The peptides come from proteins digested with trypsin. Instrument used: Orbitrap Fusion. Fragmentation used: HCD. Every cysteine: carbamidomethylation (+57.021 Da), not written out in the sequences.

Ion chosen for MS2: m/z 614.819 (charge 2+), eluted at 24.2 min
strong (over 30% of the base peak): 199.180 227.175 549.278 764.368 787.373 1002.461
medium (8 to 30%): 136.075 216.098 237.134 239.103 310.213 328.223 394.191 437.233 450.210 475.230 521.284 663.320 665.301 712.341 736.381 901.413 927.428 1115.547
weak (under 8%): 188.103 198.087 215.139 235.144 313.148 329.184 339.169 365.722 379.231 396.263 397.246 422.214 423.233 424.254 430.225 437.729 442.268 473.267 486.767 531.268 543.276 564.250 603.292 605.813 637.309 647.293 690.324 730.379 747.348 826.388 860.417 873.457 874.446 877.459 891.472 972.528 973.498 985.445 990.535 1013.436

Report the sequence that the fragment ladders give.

Precursor m/z = 614.819, charge = 2+, neutral mass = 1227.623 Da.

y-ion ladder, read starting at the C-terminus, from H2O plus a proton (19.018):
y2 239.103: +220.085 = a gap consistent with G + Y
y4 475.230: +236.127 = a gap consistent with H + V
y5 603.292: +128.062 = Q
y6 690.324: +87.032 = S
y7 787.373: +97.049 = P
y8 901.413: +114.040 = N
y9 1002.461: +101.048 = T
y10 1115.547: +113.086 = L/I
Step from the last y ion to MH+: 113.08 = L/I

Beginning at a proton (1.007), read the b ions from the N-terminus:
b2 227.175: +226.168 = tentatively L/I + L/I
b3 328.223: +101.048 = T
b4 442.268: +114.045 = N
b(n) 891.472: +449.204 = an unresolved gap
b(n) 990.535: +99.063 = V
What is left from the last b ion to MH+ less water: 220.09 = a gap consistent with G + Y

From b 891.472, y 475.230 and the neutral mass: 137.06 = H

That gives LLTNPSQHV[220.085 Da]; these steps do not settle the rest. Mass does not tell L from I, so L stands for either.

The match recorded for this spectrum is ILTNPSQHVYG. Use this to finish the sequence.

220.085: YG, 220.085 by calculation
Its calculated mass is 1227.625 Da, and the precursor gives 1227.623.

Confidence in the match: near certain
Matched peaks:
mz,ion
787.373,y7
199.180,a2
1002.461,y9
227.175,b2
549.278,y10-H2O(2+)
901.413,y8
475.230,y4
450.210,int PSQH
712.341,int PSQHVY
216.098,int TN
239.103,y2
394.191,y7(2+)
1115.547,y10
136.075,immonium Y
328.223,b3
437.233,b8-H2O(2+)
237.134,int HV
310.213,b3-H2O
486.767,b9-H2O(2+)
690.324,y6
215.139,int LT
605.813,prec-H2O(2+)
437.729,b8-NH3(2+)
424.254,b4-H2O
874.446,b8-NH3
990.535,b9
198.087,int TN-H2O
873.457,b8-H2O
603.292,y5
891.472,b8
188.103,int TN-CO
985.445,y9-NH3
972.528,b9-H2O
329.184,int LTN
442.268,b4
313.148,int TNP